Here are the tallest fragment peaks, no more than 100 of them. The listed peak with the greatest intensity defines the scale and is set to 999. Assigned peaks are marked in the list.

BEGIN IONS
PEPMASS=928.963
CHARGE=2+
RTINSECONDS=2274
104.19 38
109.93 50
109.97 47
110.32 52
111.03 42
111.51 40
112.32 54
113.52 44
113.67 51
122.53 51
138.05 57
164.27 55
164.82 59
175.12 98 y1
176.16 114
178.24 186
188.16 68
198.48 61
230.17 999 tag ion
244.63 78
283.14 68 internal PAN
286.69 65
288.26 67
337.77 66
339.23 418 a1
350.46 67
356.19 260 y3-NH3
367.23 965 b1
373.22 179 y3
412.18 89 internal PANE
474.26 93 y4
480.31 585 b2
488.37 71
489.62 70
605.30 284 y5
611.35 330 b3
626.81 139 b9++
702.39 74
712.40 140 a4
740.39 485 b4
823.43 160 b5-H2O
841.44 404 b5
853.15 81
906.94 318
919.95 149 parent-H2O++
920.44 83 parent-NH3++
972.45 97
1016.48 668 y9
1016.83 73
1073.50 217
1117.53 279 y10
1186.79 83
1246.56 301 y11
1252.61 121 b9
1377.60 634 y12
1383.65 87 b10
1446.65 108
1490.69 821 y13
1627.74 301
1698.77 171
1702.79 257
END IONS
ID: [+229.1629]-HLMETPANEMTPTR
Match probability: 0.99
PTMs: a TMT 6/10/11-plex tag on the N-terminus; Calculated monoisotopic mass: 1855.9123 Da; Matched intensity: 73%; Bond coverage: 9 of 13; Protein: Cytosol aminopeptidase (LAP3, A0ABI7ZES9); Neutral mass: 1855.911 Da; Order taken from the database: P6-E9, P12-T13

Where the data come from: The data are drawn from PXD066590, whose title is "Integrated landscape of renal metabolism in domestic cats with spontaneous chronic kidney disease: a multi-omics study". This one is from Felis catus. The peptides result from digestion with trypsin. MS/MS acquired on Orbitrap Fusion Lumos.